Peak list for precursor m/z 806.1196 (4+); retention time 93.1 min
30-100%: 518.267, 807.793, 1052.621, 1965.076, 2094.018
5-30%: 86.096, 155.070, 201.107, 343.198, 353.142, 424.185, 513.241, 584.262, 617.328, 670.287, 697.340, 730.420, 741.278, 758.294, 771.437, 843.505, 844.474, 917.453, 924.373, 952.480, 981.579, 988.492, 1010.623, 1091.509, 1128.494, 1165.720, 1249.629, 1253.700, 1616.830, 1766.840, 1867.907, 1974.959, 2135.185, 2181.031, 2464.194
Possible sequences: {"AEDAADNAPSVSPETPVADALELMDEHDRR": "weak, 60%", "other": "weak, 40%"}
Fragment assignments:
86.096	imm. L/I
741.278	b8-NH3
758.294	b8
924.373	b10-H2O
1128.494	b12
1766.840	y15
1867.907	y16
2094.018	y18
2181.031	y19
2464.194	y22

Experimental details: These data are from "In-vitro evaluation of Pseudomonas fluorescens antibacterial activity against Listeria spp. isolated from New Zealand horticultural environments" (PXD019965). This one is from Pseudomonas fluorescens. Recorded for this sample: material: cells; medium: BHI broth; time: 24 h growth; extract: whole-cell lysate, tryptic digest. The proteins had been digested by trypsin. Mass spectrometer: TripleTOF 6600.